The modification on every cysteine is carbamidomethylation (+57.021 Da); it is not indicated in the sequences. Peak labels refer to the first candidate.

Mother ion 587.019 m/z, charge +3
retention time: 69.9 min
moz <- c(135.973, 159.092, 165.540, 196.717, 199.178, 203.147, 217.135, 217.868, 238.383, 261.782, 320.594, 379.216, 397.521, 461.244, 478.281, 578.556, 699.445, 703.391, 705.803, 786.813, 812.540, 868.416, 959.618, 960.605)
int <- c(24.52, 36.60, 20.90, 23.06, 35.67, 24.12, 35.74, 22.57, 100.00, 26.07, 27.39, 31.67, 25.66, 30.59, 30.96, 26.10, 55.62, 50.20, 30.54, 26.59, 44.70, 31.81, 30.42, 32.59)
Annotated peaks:
- 699.445: y6
- 812.540: y7
- 959.618: y8
- 379.216: b3
- 478.281: b4
- 703.391: b7
- 461.244: b4-17
Assignment: QHLVPGAPFLLQALVR
Match probability: 90%
Matched intensity: 33%
Cleavages seen: 6 of 15
Neutral mass: 1758.035 Da
Residues whose order the peaks leave open: Q1-L3, P5-A7, L11-R16

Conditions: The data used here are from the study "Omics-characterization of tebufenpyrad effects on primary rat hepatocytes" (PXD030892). Species: Rattus norvegicus. Experimental condition: treatment: vehicle (DMSO); dose: 0 µM (1% DMSO); time: 24 h. Peptides were produced with trypsin as the protease. Instrument for these spectra: Q Exactive.